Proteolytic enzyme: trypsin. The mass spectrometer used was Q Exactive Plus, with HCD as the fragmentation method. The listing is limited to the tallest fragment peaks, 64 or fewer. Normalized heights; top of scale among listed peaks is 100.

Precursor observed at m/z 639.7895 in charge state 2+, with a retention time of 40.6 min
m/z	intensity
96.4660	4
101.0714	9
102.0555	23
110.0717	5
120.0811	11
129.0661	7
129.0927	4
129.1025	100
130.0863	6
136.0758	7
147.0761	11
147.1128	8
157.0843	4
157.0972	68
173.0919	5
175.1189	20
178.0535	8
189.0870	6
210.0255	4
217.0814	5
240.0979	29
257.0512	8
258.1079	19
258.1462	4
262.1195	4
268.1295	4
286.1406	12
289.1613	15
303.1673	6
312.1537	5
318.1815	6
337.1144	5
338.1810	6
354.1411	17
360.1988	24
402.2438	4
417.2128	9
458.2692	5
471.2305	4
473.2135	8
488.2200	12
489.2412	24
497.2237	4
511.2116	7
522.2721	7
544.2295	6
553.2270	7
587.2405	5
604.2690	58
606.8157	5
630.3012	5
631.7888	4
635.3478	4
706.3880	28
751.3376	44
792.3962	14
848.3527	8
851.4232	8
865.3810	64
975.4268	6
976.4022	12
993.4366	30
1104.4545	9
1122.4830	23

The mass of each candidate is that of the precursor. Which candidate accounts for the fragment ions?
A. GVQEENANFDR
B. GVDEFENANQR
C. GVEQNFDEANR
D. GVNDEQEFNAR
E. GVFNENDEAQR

The answer is C.

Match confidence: 0.99
Annotated peaks:
129.1025 a2+
157.0972 b2+
865.3810 y7+
604.2690 y5+
751.3376 y6+
993.4366 y8+
240.0979 int(EQ-H2O)
360.1988 y3+
489.2412 y4+
1122.4830 y9+
102.0555 immonium E
175.1189 y1+
258.1079 int(EQ)
289.1613 y2+
286.1406 b3+
488.2200 y8-H2O++
120.0811 immonium F
101.0714 immonium Q
1104.4545 b10+
848.3527 y7-NH3+
553.2270 y9-NH3++
511.2116 b5-NH3+
975.4268 y8-H2O+
587.2405 y5-NH3+
268.1295 b3-H2O+
471.2305 y4-H2O+
497.2237 y8++
262.1195 int(NF)
258.1462 a3+